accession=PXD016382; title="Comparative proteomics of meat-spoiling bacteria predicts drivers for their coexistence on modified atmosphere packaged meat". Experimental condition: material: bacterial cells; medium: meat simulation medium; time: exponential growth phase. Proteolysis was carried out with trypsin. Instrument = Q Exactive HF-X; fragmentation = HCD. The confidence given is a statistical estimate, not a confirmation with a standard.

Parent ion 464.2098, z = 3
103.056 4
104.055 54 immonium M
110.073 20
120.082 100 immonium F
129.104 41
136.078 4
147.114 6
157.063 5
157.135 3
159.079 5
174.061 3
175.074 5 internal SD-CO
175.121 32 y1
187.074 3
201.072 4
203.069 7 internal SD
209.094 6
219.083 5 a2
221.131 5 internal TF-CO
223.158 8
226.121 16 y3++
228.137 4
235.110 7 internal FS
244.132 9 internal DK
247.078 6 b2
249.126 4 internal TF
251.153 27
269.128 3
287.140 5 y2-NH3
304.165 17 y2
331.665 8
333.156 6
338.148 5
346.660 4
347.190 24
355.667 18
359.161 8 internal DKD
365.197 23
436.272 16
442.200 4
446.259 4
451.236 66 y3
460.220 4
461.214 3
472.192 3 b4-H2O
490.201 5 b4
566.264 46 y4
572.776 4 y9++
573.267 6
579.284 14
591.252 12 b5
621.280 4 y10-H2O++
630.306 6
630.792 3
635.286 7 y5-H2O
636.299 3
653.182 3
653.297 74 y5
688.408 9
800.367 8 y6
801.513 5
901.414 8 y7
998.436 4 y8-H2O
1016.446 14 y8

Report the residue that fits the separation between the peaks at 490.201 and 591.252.
Gap 101.051: threonine (T), residue mass 101.048.

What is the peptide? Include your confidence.
MDKDTFSDFER - 99%